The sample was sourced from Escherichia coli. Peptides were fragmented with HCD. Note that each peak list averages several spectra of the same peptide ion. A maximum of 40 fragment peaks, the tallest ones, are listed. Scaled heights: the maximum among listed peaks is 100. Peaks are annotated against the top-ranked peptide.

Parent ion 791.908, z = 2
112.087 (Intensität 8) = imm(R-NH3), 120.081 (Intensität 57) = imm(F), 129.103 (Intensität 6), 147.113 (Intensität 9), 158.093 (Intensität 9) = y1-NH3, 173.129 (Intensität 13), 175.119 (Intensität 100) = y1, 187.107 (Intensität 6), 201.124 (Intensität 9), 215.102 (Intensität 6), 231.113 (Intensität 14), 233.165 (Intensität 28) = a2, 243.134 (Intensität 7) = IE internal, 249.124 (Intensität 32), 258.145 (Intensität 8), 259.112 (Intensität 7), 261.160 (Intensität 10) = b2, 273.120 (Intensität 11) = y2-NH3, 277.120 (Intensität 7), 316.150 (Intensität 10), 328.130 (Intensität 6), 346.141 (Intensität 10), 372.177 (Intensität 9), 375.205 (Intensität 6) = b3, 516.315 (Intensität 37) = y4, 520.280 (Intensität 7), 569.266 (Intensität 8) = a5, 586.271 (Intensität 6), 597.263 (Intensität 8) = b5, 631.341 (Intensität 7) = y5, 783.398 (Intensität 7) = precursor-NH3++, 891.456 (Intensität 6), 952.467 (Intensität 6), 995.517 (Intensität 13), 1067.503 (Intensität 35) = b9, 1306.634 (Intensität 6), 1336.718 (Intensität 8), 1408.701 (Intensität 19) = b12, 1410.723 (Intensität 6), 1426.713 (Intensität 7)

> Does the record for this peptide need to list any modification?
Yes, it is modified: a sodium ion in place of a proton on E5.

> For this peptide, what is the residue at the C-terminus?
It is arginine (R).

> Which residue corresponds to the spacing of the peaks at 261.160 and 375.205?
The gap comes to 114.045. The residue that fits is asparagine (N), residue mass 114.043.

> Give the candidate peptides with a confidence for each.
FLNAEIIEDILDR and a sodium ion in place of a proton (+21.982 Da), position not fixed by the fragments (confident)

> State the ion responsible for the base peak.
The peak at m/z 175.119 is the ion y1, which here means the last residue (R), charge 1+.

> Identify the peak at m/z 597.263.
Peak m/z 597.263 -> b5: the first 5 residues (FLNAE), charge 1+.

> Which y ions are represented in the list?
y1, y4 and y5.

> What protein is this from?
Aspartate--tRNA ligase (aspS, P21889), residues 371 to 383.